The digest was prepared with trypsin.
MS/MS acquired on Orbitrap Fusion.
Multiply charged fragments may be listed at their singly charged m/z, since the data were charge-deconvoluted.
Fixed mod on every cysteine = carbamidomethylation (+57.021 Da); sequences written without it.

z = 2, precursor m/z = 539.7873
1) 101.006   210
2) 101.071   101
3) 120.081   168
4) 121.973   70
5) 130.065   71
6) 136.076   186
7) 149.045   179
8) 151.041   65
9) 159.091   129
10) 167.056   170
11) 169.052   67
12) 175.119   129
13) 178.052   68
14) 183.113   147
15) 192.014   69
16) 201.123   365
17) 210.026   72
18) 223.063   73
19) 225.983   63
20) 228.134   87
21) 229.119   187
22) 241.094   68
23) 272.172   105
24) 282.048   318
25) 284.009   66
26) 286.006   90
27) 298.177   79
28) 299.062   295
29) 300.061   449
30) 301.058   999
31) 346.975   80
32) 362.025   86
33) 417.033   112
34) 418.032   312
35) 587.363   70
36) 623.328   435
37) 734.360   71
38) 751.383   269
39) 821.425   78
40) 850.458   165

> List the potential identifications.
EVVQGFFPR (secure)

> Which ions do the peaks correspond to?
mz,ion
623.328,y5
201.123,a2
751.383,y6
229.119,b2
120.081,immonium F
850.458,y7
175.119,y1
272.172,y2
101.071,immonium Q
734.360,y6-NH3

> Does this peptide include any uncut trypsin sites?
None present.